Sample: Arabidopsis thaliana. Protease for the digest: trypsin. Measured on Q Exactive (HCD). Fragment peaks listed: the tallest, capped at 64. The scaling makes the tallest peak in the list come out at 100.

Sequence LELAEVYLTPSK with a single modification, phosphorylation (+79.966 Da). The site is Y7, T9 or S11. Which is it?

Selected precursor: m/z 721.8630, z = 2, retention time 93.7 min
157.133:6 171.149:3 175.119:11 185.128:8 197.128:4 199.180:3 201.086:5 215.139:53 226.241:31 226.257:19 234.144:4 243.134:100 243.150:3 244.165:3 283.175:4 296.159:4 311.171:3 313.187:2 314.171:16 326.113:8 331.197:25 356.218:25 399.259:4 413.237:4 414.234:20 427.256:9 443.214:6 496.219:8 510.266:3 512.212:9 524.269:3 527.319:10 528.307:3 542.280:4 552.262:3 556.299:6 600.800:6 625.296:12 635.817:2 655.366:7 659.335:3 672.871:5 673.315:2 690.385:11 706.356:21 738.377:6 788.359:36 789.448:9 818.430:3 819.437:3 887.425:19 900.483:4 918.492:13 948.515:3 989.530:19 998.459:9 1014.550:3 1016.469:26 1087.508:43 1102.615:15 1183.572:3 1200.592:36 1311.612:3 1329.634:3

The modification sits at T9, so the peptide is LELAEVYLT[Phospho]PSK. y4 at 512.212, y5 at 625.296 and b7 at 818.430 can be explained by T9 but not by Y7. There is a fit between y2 at 234.144 and y3 at 331.197 and T9, and none between y2 at 234.144 and y3 at 331.197 and S11.

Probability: 99%
Fragment matches: 157.133: int LA-CO; 185.128: int LA; 201.086: int AE; 215.139: a2; 234.144: y2; 243.134: b2; 313.187: y3-H2O; 314.171: y3-NH3; 331.197: y3; 356.218: b3; 399.259: a4; 413.237: int LAEV; 414.234: y4-H3PO4; 427.256: b4; 443.214: int ELAE; 512.212: y4; 527.319: y5-H3PO4; 528.307: a5; 556.299: b5; 600.800: y10^2; 625.296: y5; 655.366: b6; 672.871: precursor-H3PO4^2; 690.385: y6-H3PO4; 788.359: y6; 789.448: y7-H3PO4; 818.430: b7; 819.437: b7 M+1; 887.425: y7; 918.492: y8-H3PO4; 989.530: y9-H3PO4; 998.459: y8-H2O; 1014.550: b9-H3PO4; 1016.469: y8; 1087.508: y9; 1102.615: y10-H3PO4; 1183.572: y10-NH3; 1200.592: y10; 1311.612: y11-H2O; 1329.634: y11